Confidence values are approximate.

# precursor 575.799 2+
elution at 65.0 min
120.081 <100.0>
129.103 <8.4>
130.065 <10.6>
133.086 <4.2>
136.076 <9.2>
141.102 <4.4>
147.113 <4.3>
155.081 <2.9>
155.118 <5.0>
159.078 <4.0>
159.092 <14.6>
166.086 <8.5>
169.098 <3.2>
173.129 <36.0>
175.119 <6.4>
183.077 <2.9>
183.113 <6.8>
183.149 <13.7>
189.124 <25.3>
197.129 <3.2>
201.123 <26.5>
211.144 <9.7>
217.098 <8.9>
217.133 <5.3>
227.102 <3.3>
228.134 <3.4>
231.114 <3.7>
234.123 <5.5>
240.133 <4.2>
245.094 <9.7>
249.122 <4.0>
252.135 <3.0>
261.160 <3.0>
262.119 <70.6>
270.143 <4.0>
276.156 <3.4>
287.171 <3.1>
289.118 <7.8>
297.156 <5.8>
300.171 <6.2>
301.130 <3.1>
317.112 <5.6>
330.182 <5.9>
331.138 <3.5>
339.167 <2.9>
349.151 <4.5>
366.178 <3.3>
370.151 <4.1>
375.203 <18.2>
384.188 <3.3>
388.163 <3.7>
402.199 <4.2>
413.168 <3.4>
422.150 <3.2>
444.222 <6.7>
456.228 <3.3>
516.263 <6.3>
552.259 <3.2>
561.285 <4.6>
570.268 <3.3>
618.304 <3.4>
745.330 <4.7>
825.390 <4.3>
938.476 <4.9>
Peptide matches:
* FNIWGGSLSLG | 99%
Modified residues: none
Molecular formula: C54H79N13O15
Cleavages seen: 6 of 10
Organism: Mus musculus
Cleavage: one end was not made by the enzyme
Order taken from the database: F1-N2, G6-L8, L10-G11
Peak identities: 189.124 = y2; 276.156 = y3; 262.119 = b2; 375.203 = b3; 561.285 = b4; 618.304 = b5; 245.094 = b2-NH3; 745.330 = b7-NH3; 234.123 = a2; 173.129 = int SL-CO; 183.113 = int SL-H2O; 201.123 = int SL; 228.134 = int NI; 300.171 = int IW; 301.130 = int WGG; 388.163 = int WGGS; 120.081 = imm. F; 159.092 = imm. W

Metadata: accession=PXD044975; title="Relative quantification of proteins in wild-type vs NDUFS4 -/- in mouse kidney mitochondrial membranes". Sample: Mus musculus. Sample details: material: kidney mitochondrial membranes; genotype: wild type; health: healthy; time: age 4-5 weeks. Digestion was done with trypsin. The instrument in this experiment was Q Exactive HF; ions were fragmented by HCD.